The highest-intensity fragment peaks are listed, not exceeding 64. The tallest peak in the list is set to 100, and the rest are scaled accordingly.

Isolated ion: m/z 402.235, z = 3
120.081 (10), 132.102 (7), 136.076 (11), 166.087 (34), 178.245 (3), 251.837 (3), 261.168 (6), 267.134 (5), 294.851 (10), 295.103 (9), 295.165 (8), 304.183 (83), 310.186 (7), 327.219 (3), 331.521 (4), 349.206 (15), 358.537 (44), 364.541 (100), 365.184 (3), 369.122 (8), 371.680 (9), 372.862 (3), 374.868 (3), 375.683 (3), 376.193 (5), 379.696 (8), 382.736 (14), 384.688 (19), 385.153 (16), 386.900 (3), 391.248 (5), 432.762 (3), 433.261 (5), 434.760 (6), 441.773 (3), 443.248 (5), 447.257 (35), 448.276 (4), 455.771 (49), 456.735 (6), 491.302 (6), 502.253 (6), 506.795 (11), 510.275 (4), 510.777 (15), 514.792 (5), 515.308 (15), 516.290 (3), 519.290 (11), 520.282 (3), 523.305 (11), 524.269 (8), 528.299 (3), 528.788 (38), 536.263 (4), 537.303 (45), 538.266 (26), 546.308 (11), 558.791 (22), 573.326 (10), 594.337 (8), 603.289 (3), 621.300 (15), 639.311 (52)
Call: RRRALQEYL
Match confidence: 98%
PTMs: none
Bonds covered: 4 of 8
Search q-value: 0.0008
Species: Homo sapiens
Annotated peaks: 132.102 is y1 | 136.076 is imm. Y | 295.165 is y2 | 327.219 is b5²⁺ | 382.736 is b6-NH3²⁺ | 391.248 is b6²⁺ | 447.257 is b7-NH3²⁺ | 455.771 is b7²⁺ | 516.290 is y8-NH3²⁺ | 528.299 is b8-H2O²⁺ | 528.788 is b8-NH3²⁺ | 537.303 is b8²⁺

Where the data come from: The specimen is from Homo sapiens. Enzyme field: none; sample not digested. The method of fragmentation was CID.